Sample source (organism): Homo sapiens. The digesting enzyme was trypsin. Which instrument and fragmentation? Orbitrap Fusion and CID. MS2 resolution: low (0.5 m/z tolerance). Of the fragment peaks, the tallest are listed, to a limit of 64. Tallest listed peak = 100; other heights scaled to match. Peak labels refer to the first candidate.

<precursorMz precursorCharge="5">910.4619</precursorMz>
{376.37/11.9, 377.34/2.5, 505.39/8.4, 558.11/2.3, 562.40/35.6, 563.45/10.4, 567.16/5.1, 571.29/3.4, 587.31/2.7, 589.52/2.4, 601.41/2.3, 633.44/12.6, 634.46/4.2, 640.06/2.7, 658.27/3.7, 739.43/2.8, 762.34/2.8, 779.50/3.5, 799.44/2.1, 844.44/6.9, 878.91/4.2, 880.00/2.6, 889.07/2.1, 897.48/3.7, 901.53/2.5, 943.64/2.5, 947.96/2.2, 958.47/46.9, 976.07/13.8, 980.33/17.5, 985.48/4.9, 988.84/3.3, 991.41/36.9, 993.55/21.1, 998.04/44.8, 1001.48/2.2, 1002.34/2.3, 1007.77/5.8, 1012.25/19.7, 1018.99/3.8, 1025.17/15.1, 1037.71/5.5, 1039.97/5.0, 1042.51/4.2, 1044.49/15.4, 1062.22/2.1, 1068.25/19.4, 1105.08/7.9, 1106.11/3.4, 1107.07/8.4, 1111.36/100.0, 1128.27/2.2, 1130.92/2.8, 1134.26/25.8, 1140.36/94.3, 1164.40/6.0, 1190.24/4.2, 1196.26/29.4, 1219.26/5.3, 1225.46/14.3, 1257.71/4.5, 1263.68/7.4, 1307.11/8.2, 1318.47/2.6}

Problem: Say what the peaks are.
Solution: 376.37 y1, 377.34 y1 iso1, 505.39 y2, 562.40 y3, 563.45 y3 iso1, 633.44 y4, 634.46 y4 iso1, 762.34 y5, 958.47 b13++, 998.04 y24+++, 1107.07 b16++, 1307.11 b20++

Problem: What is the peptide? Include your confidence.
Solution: [TMT6plex]-QAEVANQETK[TMT6plex]EDLPAENGETK[TMT6plex]TEESPASDEAGEK[TMT6plex] [99%]

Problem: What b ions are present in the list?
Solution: b13, b16 and b20.

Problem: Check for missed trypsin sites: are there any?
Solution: 2, C-terminal to K10 and K21.

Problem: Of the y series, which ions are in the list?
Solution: y1, y2, y3, y4, y5 and y24.